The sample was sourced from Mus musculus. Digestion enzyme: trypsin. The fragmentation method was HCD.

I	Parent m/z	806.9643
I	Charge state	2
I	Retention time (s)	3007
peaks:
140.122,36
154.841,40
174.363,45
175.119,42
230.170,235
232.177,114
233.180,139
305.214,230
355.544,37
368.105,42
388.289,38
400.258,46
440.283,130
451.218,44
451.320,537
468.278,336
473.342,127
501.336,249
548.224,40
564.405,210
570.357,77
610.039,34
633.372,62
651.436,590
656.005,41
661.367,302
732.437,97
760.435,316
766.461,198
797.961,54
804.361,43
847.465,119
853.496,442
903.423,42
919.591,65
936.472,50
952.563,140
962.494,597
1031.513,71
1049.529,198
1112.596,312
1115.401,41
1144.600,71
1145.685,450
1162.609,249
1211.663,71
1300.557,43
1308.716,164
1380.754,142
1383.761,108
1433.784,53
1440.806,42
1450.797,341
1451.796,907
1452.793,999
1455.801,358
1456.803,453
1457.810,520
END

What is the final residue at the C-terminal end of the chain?
K (lysine).

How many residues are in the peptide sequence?
Residues: 9.

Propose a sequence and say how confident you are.
(+304.21)-PVC(+57.02)VSDSLK(+304.21)
Certainty: near certain, 99%

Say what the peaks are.
y1 +K(+304.21) = 451.320, y2 +L = 564.405, y3 +S = 651.436, y4 +D = 766.461, y5 +S = 853.496, y6 +V = 952.563, y7 +C(+57.02) = 1112.596, y8 +V = 1211.663, b2 +(+304.21)-PV = 501.336, b3 +C(+57.02) = 661.367, b4 +V = 760.435, b5 +S = 847.465, b6 +D = 962.494, b7 +S = 1049.529, b8 +L = 1162.609, b7-H2O = 1031.513, b8-H2O = 1144.600, a2 = 473.342, a3 = 633.372, a4 = 732.437, prec-H2O 2+ = 797.961, tag ion = 305.214

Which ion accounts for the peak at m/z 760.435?
m/z 760.435 corresponds to b4, i.e. the first 4 residues (PVCV), charge 1+.